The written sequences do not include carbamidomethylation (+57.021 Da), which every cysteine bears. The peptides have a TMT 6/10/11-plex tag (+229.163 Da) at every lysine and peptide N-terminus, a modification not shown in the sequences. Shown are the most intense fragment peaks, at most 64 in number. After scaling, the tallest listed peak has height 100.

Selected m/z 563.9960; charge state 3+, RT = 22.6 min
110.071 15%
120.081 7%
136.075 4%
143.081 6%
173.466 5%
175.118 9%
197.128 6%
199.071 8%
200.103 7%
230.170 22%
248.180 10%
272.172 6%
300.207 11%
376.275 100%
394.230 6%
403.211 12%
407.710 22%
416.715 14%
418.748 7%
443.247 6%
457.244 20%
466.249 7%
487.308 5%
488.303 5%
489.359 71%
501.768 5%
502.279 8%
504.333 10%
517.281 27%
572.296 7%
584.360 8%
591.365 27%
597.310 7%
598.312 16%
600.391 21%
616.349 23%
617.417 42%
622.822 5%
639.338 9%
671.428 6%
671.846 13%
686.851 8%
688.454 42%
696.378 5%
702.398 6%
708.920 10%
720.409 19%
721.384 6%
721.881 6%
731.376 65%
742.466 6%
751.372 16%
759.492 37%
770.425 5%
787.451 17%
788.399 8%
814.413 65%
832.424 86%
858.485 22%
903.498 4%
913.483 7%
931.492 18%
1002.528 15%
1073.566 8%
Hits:
  TADVDTVAAQLK (high, 99%)
PTMs: only the fixed ones
Calculated mass: 1688.9714 Da
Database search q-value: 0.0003
Organism: Chaetomium thermophilum
Residues the ladder does not order: T1-D3
Peak labels:
* 376.275 = y1
* 832.424 = b6
* 489.359 = y2
* 814.413 = b6-H2O
* 731.376 = b5
* 688.454 = y4
* 617.417 = y3
* 759.492 = y5
* 517.281 = b3
* 616.349 = b4
* 230.170 = intact tag
* 600.391 = y3-NH3
* 931.492 = b7
* 1002.528 = b8
* 1073.566 = b9
* 913.483 = b7-H2O
* 200.103 = internal AQ
* 742.466 = y5-NH3
* 671.428 = y4-NH3
* 143.081 = internal AA
* 903.498 = a7

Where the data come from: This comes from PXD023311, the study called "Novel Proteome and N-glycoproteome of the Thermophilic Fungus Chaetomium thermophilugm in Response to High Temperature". Sample organism: Thermochaetoides thermophila. Sample conditions: strain: CGMCC 3.17990; material: mycelium; medium: CCM medium; time: 3 days growth; temperature: 30, 50 and 55 °C mixed in one TMT set; fraction: 17. The proteins underwent trypsin digestion. Mass spectrometer Q Exactive Plus, fragmentation HCD.